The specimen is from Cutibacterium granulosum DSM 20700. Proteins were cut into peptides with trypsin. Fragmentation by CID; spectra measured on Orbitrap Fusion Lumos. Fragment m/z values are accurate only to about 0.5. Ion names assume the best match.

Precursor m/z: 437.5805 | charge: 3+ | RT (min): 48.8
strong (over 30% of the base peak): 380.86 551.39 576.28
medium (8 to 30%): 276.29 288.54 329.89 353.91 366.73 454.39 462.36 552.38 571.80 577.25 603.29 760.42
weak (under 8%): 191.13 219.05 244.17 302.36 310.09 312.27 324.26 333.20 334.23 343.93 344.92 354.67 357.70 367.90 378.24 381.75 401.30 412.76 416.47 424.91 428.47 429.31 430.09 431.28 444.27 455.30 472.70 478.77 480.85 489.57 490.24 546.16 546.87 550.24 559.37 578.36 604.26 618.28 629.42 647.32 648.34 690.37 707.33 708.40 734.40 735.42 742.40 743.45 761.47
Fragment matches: {"454.39": "y4", "551.39": "y5", "276.29": "y5^2+", "550.24": "b4", "647.32": "b5", "760.42": "b6", "380.86": "b6^2+", "429.31": "b7^2+", "742.40": "b6-18", "455.30": "y4 iso1", "552.38": "y5 iso1", "648.34": "b5 iso1", "743.45": "b6-18 iso1"}
Potential peptides:
* EHPWPLPPLPK - 0.99
PTMs: none
Molecular formula: C65H95N15O14
Theoretical neutral mass: 1309.7183 Da
Precursor error: +1.0 ppm
Explained intensity: 44%
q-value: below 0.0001
Observed mass: 1309.720 Da
Stretches of unproven order: E1-W4, P8-K11